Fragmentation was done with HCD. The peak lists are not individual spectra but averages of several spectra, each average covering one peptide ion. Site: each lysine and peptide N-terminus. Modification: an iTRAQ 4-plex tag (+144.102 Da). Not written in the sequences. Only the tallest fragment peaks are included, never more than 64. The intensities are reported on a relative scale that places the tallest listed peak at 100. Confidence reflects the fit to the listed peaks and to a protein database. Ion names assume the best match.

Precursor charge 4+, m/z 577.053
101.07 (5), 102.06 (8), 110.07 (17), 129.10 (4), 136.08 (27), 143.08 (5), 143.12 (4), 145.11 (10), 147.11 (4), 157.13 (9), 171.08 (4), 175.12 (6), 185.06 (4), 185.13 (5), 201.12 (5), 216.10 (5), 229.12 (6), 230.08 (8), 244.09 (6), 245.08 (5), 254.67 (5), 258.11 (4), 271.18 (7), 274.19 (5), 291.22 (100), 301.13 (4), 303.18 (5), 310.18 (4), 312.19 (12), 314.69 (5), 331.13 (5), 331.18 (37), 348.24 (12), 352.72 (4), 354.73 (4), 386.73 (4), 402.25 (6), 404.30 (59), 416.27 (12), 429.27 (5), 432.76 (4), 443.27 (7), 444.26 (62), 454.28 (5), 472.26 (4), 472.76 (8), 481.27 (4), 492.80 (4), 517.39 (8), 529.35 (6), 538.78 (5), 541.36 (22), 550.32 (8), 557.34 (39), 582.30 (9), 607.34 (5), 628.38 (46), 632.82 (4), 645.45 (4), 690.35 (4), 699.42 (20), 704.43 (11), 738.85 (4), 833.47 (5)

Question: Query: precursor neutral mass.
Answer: A neutral mass of 2304.183 Da follows from (m/z − 1.00728) × 4.

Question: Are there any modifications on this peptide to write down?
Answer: None to report.

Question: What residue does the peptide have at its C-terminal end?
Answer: Lysine (K)

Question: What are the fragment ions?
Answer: imm(Q) 101.07, imm(E) 102.06, imm(H) 110.07, imm(Y) 136.08, internal AA 143.08, intact tag 145.11, internal IA-CO 157.13, internal IA 185.13, internal LD-CO 201.12, internal NT 216.10, internal LD 229.12, internal DN 230.08, internal DQ 244.09, internal QE 258.11, y3 2+ 271.18, y1-NH3 274.19, y1 291.22, internal YH 301.13, a2 303.18, internal DNT 331.13, b2 331.18, y4 2+ 352.72, y2 404.30, a3 416.27, b3 444.26, y6-H2O 2+ 472.26, y6-NH3 2+ 472.76, y6 2+ 481.27, a4 529.35, y7 2+ 538.78, y3 541.36, b4 557.34, y8 2+ 582.30, b5 628.38, y9 2+ 632.82, b6 699.42, y4 704.43, y11-NH3 2+ 738.85, y5 833.47

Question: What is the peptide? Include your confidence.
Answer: GEIIAALDNTSDQEYHIK
Estimated confidence: 0.99
Runners-up: none in contention

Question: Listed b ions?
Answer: b2, b3, b4, b5 and b6.

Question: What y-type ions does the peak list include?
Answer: y1, y2, y3, y4, y5, y6, y7, y8 and y9.

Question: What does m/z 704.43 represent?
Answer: m/z 704.43 represents y4, namely the last 4 residues (YHIK), charge 1+.